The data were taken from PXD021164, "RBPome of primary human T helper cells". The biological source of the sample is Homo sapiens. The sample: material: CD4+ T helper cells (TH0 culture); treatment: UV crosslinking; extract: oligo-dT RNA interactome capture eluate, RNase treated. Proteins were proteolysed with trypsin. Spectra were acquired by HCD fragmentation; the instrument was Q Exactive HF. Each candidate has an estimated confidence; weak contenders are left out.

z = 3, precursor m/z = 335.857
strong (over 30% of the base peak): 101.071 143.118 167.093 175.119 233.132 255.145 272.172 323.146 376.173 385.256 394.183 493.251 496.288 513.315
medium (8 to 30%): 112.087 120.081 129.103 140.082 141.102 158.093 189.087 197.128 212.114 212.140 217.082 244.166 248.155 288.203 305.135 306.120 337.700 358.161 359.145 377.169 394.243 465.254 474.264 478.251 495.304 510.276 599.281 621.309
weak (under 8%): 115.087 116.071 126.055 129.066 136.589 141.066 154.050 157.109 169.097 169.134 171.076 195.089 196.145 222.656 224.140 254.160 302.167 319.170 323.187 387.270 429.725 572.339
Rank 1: [Carbamidomethyl]-HQAVQLPR - 55% / H[Carbamidomethyl]QAVQLPR - 35%
The peaks do not settle the modification site.
Source protein: Polypyrimidine tract-binding protein 3 (PTBP3, O95758) | Position in protein: 432-439 | Species: Homo sapiens
Peak annotations under the best match: 101.07 [imm(Q)] | 112.09 [imm(R-NH3)] | 136.59 [y2 2+] | 157.11 [y1-H2O] | 158.09 [y1-NH3] | 167.09 [a1] | 175.12 [y1] | 195.09 [b1] | 254.16 [y2-H2O] | 255.15 [y2-NH3] | 272.17 [y2] | 305.14 [b2-H2O] | 306.12 [b2-NH3] | 323.15 [b2] | 376.17 [b3-H2O] | 385.26 [y3] | 394.18 [b3] | 465.25 [a4] | 493.25 [b4] | 495.30 [y4-H2O] | 496.29 [y4-NH3] | 513.32 [y4] | 621.31 [b5]